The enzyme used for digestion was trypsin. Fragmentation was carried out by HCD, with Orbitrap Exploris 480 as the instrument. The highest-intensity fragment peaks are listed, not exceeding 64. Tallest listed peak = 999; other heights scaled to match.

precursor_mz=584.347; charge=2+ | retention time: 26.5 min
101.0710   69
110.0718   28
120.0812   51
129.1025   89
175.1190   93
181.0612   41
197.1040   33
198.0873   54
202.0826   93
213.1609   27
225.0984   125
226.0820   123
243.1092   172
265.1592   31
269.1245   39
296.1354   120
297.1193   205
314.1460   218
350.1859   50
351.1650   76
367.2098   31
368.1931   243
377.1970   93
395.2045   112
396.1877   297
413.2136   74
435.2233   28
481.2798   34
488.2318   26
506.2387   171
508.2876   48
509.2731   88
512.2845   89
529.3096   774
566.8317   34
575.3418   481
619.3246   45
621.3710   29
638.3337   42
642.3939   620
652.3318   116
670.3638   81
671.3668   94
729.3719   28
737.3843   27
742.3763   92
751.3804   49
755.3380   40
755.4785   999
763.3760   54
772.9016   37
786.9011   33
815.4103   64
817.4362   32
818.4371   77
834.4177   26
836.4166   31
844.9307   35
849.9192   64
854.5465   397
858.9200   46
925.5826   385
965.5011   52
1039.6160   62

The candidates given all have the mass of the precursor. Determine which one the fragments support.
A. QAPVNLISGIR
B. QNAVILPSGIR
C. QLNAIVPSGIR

Pick B, QNAVILPSGIR.

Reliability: high, 99%
Peak labels:
m/z 755.4785: y7+
m/z 529.3096: y5+
m/z 642.3939: y6+
m/z 575.3418: precursor-H2O++
m/z 854.5465: y8+
m/z 925.5826: y9+
m/z 396.1877: b4-NH3+
m/z 314.1460: b3+
m/z 297.1193: b3-NH3+
m/z 243.1092: b2+
m/z 225.0984: b2-H2O+
m/z 226.0820: b2-NH3+
m/z 296.1354: b3-H2O+
m/z 395.2045: b4-H2O+
m/z 175.1190: y1+
m/z 512.2845: y5-NH3+
m/z 509.2731: b5-NH3+
m/z 413.2136: b4+
m/z 101.0710: a1+
m/z 508.2876: b5-H2O+
m/z 265.1592: y5++
m/z 621.3710: b6-H2O+
m/z 213.1609: internal-VI
Another precursor seems to contribute: VKERGDRWFEPTAGSLEAMR [z=4] - y3+ 377.1970, y4+ 506.2387, y5+ 619.3246, y7+ 763.3760, y8+ 834.4177